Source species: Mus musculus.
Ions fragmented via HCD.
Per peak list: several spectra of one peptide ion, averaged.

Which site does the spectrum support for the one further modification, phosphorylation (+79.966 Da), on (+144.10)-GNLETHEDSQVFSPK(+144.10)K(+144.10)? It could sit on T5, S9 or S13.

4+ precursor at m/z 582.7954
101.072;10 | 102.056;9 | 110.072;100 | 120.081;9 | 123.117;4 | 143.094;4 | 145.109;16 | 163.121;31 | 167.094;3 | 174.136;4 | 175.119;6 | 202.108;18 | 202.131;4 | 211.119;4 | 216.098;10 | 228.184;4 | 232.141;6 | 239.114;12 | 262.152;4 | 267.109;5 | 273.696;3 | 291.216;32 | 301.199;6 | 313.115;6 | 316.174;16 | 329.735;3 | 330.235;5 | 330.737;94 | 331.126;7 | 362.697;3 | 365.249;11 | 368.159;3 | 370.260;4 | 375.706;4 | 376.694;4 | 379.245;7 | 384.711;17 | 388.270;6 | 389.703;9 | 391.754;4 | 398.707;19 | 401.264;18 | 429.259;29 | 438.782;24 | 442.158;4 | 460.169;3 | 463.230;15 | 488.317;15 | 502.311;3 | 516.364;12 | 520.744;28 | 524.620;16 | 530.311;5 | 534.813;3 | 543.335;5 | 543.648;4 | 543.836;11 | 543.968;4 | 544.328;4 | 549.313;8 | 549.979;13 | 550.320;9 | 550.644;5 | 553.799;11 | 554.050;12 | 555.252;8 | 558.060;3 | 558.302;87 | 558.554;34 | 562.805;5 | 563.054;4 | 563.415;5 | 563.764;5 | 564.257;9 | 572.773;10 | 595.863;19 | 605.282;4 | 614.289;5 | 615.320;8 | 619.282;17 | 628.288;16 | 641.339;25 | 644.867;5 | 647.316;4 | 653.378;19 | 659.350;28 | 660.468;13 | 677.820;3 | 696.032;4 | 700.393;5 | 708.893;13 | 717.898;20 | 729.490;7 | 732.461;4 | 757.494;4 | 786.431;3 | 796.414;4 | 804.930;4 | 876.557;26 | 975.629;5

Placement on S13 fits b9^2 at 564.257, b10^2 at 628.288 and b11^2 at 677.820; placement on S9 does not. What is seen for b6^2 at 398.707, b8^2 at 520.744 and b5 at 659.350 fits S13 and does not fit T5. It is on S13, making the peptide (+144.10)-GNLETHEDSQVFS(+79.97)PK(+144.10)K(+144.10).

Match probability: 99%
Interpreted peaks: 291.216: y1 | 563.415: y2 | 660.468: y3 | 330.737: y3^2 | 202.131: b1 | 316.174: b2 | 429.259: b3 | 558.302: b4 | 659.350: b5 | 796.414: b6 | 398.707: b6^2 | 463.230: b7^2 | 520.744: b8^2 | 564.257: b9^2 | 628.288: b10^2 | 677.820: b11^2 | 273.696: y2-NH3^2 | 729.490: y4-H3PO4 | 365.249: y4-H3PO4^2 | 876.557: y5-H3PO4 | 438.782: y5-H3PO4^2 | 975.629: y6-H3PO4 | 488.317: y6-H3PO4^2 | 595.863: y8-H3PO4^2 | 653.378: y9-H3PO4^2 | 717.898: y10-H3PO4^2 | 786.431: y11-H3PO4^2 | 641.339: b5-H2O | 389.703: b6-H2O^2 | 555.252: b9-H2O^2 | 619.282: b10-H2O^2 | 174.136: a1 | 401.264: a3 | 530.311: a4 | 211.119: int TH-CO | 216.098: int SQ | 239.114: int TH | 267.109: int HE | 313.115: int DSQ-H2O | 331.126: int DSQ | 368.159: int ETH | 370.260: int PK(+144.10) | 460.169: int EDSQ | 101.072: Imm-Q | 102.056: Imm-E | 110.072: Imm-H | 120.081: Imm-F | 145.109: tag ion